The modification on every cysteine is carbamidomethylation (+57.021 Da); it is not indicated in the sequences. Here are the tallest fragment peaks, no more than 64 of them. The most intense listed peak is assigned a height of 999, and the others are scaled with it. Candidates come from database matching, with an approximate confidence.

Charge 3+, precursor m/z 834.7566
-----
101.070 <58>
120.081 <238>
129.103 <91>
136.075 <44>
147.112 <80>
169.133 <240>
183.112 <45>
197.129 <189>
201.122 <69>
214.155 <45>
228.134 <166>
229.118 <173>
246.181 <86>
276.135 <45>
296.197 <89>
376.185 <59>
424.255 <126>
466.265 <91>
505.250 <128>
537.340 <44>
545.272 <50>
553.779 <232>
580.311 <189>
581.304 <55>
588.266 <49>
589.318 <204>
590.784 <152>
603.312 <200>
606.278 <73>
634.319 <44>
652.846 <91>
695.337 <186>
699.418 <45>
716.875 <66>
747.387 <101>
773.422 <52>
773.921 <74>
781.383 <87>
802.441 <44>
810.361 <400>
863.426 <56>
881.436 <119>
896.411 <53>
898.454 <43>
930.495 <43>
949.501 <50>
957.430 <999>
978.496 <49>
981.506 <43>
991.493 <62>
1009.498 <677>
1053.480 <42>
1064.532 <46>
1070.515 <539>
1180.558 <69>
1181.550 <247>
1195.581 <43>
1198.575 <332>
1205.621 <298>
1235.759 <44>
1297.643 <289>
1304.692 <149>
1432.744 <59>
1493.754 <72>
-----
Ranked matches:
* LDFTEKFQPVVQLFDDNGYVK, probability 99%
Elemental formula: C117H172N26O35
Matched intensity: 89%
Precursor neutral mass: 2501.248 Da
Order not shown by the fragments: L1-D2, T4-E5, K6-F7, G18-Y19
Explained peaks:
-----
101.070 <58> Imm-Q
120.081 <238> Imm-F
129.103 <91> y1-H2O
136.075 <44> Imm-Y
147.112 <80> y1
169.133 <240> int. PV-CO
183.112 <45> ?
197.129 <189> int. PV
201.122 <69> a2
214.155 <45> ?
228.134 <166> int. VQ
229.118 <173> b2
246.181 <86> y2
276.135 <45> int. FQ
296.197 <89> int. PVV
376.185 <59> b3
424.255 <126> int. QPVV
466.265 <91> y4
505.250 <128> b8^2
537.340 <44> int. PVVQL
545.272 <50> b9-NH3^2
553.779 <232> b9^2
580.311 <189> y5
581.304 <55> ?
588.266 <49> b5-H2O
589.318 <204> ?
590.784 <152> y10-H2O^2
603.312 <200> b10^2
606.278 <73> b5
634.319 <44> ?
652.846 <91> b11^2
695.337 <186> y6
699.418 <45> ?
716.875 <66> b12^2
747.387 <101> y13^2
773.422 <52> b13^2
773.921 <74> b13^2 isotope
781.383 <87> ?
802.441 <44> ?
810.361 <400> y7
863.426 <56> b7-H2O
881.436 <119> b7
896.411 <53> ?
898.454 <43> ?
930.495 <43> ?
949.501 <50> ?
957.430 <999> y8
978.496 <49> ?
981.506 <43> a8
991.493 <62> b8-H2O
1009.498 <677> b8
1053.480 <42> y9-NH3
1064.532 <46> ?
1070.515 <539> y9
1180.558 <69> y10-H2O
1181.550 <247> y10-NH3
1195.581 <43> ?
1198.575 <332> y10
1205.621 <298> b10
1235.759 <44> ?
1297.643 <289> y11
1304.692 <149> b11
1432.744 <59> b12
1493.754 <72> y13
-----

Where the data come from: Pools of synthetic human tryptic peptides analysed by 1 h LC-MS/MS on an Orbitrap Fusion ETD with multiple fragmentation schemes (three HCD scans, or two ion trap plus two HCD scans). The sample: run type: standard. Fragmentation | HCD. These are synthetic peptides, not a digest.